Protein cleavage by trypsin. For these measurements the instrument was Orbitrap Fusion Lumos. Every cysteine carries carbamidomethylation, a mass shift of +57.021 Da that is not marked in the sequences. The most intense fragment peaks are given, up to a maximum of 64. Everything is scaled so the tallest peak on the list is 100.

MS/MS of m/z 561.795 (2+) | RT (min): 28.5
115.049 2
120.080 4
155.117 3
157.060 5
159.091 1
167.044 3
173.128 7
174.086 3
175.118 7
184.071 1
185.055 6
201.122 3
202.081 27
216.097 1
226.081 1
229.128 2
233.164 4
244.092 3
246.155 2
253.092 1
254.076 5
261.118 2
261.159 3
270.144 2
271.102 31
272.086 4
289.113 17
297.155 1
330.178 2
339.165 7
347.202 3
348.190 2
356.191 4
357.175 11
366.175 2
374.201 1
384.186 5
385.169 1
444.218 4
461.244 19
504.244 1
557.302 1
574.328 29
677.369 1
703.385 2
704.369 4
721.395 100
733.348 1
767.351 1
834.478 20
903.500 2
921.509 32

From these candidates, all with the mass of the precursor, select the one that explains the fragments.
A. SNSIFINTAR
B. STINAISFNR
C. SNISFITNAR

A
The number of matched b and y ions is 10 for A, 1 for B and 7 for C.

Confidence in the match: 0.99
Fragment matches: y1 175.12 | y2 246.16 | y3 347.20 | y4 461.24 | y5 574.33 | y6 721.40 | y7 834.48 | y8 921.51 | b2 202.08 | b3 289.11 | y2-NH3 229.13 | y3-NH3 330.18 | y4-NH3 444.22 | y5-NH3 557.30 | y6-H2O 703.39 | y6-NH3 704.37 | y8-H2O 903.50 | b2-H2O 184.07 | b2-NH3 185.06 | b3-H2O 271.10 | b3-NH3 272.09 | b4-H2O 384.19 | b4-NH3 385.17 | a2 174.09 | a3 261.12 | SI-CO internal 173.13 | SI internal 201.12 | NT internal 216.10 | IF-CO internal 233.16 | IF internal 261.16 | SIF internal 348.19 | imm F 120.08